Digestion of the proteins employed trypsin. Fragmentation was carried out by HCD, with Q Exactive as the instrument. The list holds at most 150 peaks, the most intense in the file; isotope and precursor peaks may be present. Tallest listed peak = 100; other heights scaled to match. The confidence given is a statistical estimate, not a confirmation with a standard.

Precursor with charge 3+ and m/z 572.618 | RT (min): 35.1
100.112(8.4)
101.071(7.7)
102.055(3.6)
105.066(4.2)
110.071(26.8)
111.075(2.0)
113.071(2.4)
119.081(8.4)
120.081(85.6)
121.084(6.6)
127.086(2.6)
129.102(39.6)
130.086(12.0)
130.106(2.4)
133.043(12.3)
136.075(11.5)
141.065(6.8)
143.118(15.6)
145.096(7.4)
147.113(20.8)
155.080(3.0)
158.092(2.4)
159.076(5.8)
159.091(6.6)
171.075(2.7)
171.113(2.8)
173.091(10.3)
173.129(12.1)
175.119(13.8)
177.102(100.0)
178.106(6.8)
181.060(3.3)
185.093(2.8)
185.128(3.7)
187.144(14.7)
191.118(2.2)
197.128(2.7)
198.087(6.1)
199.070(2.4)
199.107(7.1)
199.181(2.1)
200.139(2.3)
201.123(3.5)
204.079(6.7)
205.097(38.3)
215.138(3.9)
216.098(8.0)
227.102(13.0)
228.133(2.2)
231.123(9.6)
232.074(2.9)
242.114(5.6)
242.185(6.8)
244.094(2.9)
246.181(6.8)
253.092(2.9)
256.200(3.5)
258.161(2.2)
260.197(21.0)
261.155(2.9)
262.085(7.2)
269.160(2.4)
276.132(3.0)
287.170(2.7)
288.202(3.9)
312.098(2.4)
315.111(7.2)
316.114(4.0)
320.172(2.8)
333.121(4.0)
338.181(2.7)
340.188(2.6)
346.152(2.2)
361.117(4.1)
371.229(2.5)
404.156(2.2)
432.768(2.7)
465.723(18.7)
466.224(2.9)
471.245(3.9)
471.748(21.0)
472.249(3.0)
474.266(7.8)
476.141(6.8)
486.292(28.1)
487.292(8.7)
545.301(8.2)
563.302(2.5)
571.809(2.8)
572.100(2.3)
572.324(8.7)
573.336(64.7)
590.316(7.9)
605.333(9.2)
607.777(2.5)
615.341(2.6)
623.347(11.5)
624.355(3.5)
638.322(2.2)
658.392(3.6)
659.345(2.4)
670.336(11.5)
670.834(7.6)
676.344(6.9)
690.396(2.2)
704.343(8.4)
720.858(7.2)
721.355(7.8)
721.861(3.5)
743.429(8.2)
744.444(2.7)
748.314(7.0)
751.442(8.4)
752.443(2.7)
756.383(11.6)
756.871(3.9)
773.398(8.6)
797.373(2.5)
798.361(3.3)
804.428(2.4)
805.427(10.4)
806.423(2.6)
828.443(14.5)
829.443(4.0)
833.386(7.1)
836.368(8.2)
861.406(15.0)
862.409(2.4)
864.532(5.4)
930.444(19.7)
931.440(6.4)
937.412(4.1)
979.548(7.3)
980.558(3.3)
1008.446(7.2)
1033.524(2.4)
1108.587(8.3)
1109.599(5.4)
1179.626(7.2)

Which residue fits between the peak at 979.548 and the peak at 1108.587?
Delta = 129.039; match: glutamate (E) (residue mass 129.043).

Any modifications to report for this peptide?
Yes, list carbamidomethylation on C5.

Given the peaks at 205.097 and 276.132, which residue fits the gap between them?
With a residue mass of 71.037, alanine (A) matches the gap of 71.035.

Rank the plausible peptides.
GFATC[Carbamidomethyl]AEDIKHPELK
Probability: 0.99

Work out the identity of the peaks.
102.06 (immonium E), 110.07 (immonium H), 111.08 (immonium H isotope), 120.08 (immonium F), 121.08 (immonium F isotope), 129.10 (y1-H2O), 130.09 (y1-NH3), 130.11 (y1-H2O isotope), 133.04 (immonium C(cam)), 145.10 (int. AT-CO), 147.11 (y1), 155.08 (int. AT-H2O), 173.09 (int. AT), 177.10 (a2), 178.11 (a2 isotope), 199.11 (int. PE-CO), 204.08 (int. C[Carbamidomethyl]A-CO), 205.10 (b2), 227.10 (int. PE), 232.07 (int. C[Carbamidomethyl]A), 242.19 (y2-H2O), 260.20 (y2), 262.09 (int. TC[Carbamidomethyl]), 276.13 (b3), 315.11 (int. ATC[Carbamidomethyl]-H2O), 316.11 (int. AED), 333.12 (int. ATC[Carbamidomethyl]), 340.19 (int. PEL), 361.12 (int. C[Carbamidomethyl]AE), 371.23 (y3-H2O), 404.16 (int. ATC[Carbamidomethyl]A), 432.77 (y7 2+), 476.14 (int. C[Carbamidomethyl]AED), 486.29 (y4), 487.29 (y4 isotope), 590.32 (y10 2+), 605.33 (y5-H2O), 623.35 (y5), 624.36 (y5 isotope), 670.34 (y11 2+), 670.83 (y11 2+ isotope), 720.86 (y12 2+), 721.36 (y12 2+ isotope), 721.86 (y12 2+ 2nd isotope), 751.44 (y6), 752.44 (y6 isotope), 756.38 (y13 2+), 864.53 (y7), 979.55 (y8), 980.56 (y8 isotope), 1108.59 (y9), 1109.60 (y9 isotope), 1179.63 (y10)

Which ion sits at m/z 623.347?
m/z 623.347 is due to y5, that is, the last 5 residues (HPELK), charge 1+.

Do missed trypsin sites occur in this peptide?
The number of missed sites is 1: after K10.

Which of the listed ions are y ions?
y1, y2, y4, y5, y6, y7, y8, y9, y10, y11, y12 and y13.

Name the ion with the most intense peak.
The m/z 177.102 peak is a2, meaning the first 2 residues (GF), charge 1+, minus CO.